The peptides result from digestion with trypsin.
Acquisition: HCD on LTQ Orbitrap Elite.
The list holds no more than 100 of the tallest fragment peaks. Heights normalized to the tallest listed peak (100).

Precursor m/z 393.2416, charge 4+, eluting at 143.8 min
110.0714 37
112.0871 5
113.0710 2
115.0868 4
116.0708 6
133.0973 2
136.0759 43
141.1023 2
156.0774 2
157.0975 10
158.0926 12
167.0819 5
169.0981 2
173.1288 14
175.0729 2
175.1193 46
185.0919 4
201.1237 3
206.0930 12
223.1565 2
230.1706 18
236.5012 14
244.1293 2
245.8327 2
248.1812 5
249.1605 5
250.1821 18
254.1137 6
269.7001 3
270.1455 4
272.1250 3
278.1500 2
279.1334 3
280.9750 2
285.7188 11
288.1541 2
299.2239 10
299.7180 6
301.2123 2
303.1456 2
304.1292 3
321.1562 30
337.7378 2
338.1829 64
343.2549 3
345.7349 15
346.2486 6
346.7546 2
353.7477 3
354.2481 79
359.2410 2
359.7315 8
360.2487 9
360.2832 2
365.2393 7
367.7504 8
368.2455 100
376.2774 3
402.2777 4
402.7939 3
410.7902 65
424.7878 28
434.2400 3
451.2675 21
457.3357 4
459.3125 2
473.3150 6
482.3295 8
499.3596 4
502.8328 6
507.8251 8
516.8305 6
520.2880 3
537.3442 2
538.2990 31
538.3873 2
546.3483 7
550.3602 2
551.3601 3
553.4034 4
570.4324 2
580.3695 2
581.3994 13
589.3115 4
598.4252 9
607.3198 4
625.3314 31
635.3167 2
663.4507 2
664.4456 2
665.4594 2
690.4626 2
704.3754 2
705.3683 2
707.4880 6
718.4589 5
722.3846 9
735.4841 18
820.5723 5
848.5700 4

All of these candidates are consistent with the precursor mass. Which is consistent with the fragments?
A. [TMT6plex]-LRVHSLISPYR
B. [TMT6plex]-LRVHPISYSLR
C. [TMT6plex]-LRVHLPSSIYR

It's C: [TMT6plex]-LRVHLPSSIYR.

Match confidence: 0.99
Peak annotations: Imm-H at 110.0714, Imm-R-NH3 at 112.0871, Imm-Y at 136.0759, internal PS-CO at 157.0975, y1-NH3+ at 158.0926, internal PS-H2O at 167.0819, internal SI-CO at 173.1288, internal SS at 175.0729, y1+ at 175.1193, internal PS at 185.0919, internal SI at 201.1237, cleaved tag at 230.1706, b4+++ at 245.8327, b2++ at 250.1821, internal PSS-H2O at 254.1137, internal SSI-H2O at 270.1455, internal PSS at 272.1250, internal SSI at 288.1541, b3++ at 299.7180, y2-NH3+ at 321.1562, y2+ at 338.1829, b1+ at 343.2549, b4-H2O++ at 359.2410, b4-NH3++ at 359.7315, b4++ at 368.2455, b5++ at 424.7878, y3-NH3+ at 434.2400, y3+ at 451.2675, b6++ at 473.3150, b2-NH3+ at 482.3295, b2+ at 499.3596, b7-H2O++ at 507.8251, b7++ at 516.8305, y4-H2O+ at 520.2880, y4+ at 538.2990, a3+ at 570.4324, b3-NH3+ at 581.3994, b3+ at 598.4252, y5-H2O+ at 607.3198, y5+ at 625.3314, y6-H2O+ at 704.3754, a4+ at 707.4880, b4-NH3+ at 718.4589, y6+ at 722.3846, b4+ at 735.4841, a5+ at 820.5723, b5+ at 848.5700